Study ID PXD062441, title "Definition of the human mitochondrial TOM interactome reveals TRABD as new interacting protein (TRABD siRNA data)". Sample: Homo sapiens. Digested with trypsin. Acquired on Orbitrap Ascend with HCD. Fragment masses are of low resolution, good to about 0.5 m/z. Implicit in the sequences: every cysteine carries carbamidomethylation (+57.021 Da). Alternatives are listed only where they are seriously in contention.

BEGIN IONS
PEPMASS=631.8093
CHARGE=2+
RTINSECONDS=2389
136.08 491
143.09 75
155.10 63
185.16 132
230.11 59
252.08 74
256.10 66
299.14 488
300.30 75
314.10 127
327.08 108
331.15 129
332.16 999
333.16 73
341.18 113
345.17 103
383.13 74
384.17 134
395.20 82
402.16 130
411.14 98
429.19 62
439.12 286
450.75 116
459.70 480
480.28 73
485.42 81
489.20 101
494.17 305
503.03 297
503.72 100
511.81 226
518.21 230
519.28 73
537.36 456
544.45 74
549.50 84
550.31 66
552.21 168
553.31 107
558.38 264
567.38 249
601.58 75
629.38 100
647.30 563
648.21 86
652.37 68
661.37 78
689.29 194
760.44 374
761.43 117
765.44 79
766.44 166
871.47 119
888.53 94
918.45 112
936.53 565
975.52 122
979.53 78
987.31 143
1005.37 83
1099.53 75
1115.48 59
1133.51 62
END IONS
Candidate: YYGINDPVADK(+8.01)
ID confidence: confident, 99%
Modified residues: a heavy SILAC label on K11
Calculated mass: 1261.6070 Da
Intensity explained: 24%
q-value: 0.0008
Order not shown by the fragments: P7-V8, A9-D10
Ion assignments: y1 (155.10), y2-H2O (252.08), a2 (299.14), b2 (327.08), y3 (341.18), b3 (384.17), b4-NH3 (480.28), y5 (537.36), y6 (652.37), y7 (766.44), y9-H2O (918.45), y9 (936.53), b9-H2O (975.52), y10 (1099.53)